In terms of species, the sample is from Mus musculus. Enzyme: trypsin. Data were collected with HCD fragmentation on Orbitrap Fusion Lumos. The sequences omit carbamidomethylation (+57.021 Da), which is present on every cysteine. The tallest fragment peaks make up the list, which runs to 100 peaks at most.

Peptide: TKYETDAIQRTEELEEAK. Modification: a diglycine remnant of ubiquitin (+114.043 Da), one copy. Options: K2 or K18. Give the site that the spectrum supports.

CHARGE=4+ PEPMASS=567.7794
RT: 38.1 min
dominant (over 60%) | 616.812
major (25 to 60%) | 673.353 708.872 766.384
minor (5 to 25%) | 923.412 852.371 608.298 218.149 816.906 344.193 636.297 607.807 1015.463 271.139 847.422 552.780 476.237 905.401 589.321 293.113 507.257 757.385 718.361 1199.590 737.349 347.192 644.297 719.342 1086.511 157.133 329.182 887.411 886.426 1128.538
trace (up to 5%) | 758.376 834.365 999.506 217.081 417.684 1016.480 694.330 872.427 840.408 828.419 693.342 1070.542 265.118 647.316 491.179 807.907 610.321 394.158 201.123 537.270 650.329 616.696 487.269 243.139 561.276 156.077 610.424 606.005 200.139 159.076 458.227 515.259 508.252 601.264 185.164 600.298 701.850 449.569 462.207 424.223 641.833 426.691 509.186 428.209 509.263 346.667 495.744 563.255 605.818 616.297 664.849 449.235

The modification is placed on K2, which gives TK(+114.04)YETDAIQRTEELEEAK. K2 fits y10 2+ at 616.812, y11 2+ at 673.353 and y12 2+ at 708.872; the alternative, K18, fails to.

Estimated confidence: 99%
Assigned peaks: 218.15 = y2 +AK | 347.19 = y3 +E | 476.24 = y4 +E | 589.32 = y5 +L | 718.36 = y6 +E | 552.78 = y9 2+ +RTE | 616.81 = y10 2+ +Q | 673.35 = y11 2+ +I | 449.24 = y11 3+ | 708.87 = y12 2+ +A | 766.38 = y13 2+ +D | 816.91 = y14 2+ +T | 344.19 = b2 +TK(+114.04) | 507.26 = b3 +Y | 636.30 = b4 +E | 737.35 = b5 +T | 852.37 = b6 +D | 426.69 = b6 2+ | 923.41 = b7 +A | 462.21 = b7 2+ | 840.41 = b13 2+ | 200.14 = y2-H2O | 201.12 = y2-NH3 | 329.18 = y3-H2O | 458.23 = y4-H2O | 607.81 = y10-H2O 2+ | 608.30 = y10-NH3 2+ | 664.85 = y11-NH3 2+ | 757.39 = y13-H2O 2+ | 807.91 = y14-H2O 2+ | 872.43 = y15-H2O 2+ | 719.34 = b5-H2O | 834.37 = b6-H2O | 417.68 = b6-H2O 2+ | 905.40 = b7-H2O | 217.08 = int(TD) | 265.12 = int(YE-CO) | 293.11 = int(YE) | 394.16 = int(YET) | 509.19 = int(YETD) | 515.26 = int(QRTE) | 449.57 = y11 3+ isotope